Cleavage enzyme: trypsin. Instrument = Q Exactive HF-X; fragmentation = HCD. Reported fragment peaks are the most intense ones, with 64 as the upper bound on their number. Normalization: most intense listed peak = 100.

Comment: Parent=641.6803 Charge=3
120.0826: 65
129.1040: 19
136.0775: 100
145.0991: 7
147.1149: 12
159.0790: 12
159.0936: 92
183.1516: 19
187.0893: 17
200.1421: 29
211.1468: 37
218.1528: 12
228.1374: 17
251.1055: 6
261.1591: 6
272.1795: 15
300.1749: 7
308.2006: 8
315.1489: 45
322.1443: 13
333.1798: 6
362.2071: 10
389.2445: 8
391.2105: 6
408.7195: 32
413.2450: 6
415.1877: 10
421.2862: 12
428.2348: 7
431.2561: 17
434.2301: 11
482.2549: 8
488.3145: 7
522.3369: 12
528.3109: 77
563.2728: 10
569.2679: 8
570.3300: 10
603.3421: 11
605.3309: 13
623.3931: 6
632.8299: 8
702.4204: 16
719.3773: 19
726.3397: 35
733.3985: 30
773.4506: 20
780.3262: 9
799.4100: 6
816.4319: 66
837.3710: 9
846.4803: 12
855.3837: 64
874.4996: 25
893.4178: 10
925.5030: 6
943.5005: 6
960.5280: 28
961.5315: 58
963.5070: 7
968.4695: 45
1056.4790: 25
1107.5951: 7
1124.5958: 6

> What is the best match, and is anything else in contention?
KLAEGAYINFPNGSVTGGK, confident

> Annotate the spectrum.
immonium F = 120.0826, y1-H2O = 129.1040, immonium Y = 136.0775, y1 = 147.1149, y3 = 261.1591, y4 = 362.2071, y9(2+) = 408.7195, y10(2+) = 482.2549, b6 = 570.3300, y7 = 605.3309, y8 = 719.3773, b7 = 733.3985, y9-NH3 = 799.4100, y9 = 816.4319, b8 = 846.4803, b9-NH3 = 943.5005, b9 = 960.5280, y10 = 963.5070, b10 = 1107.5951
Probable co-eluting peptide: TGYSTAVDVLEK, 2+, precursor 641.84. Ions: b2 = 159.0790, b3 = 322.1443, y3 = 389.2445, y4 = 488.3145, y5 = 603.3421, y7 = 773.4506, y8 = 874.4996, y9 = 961.5315, y10 = 1124.5958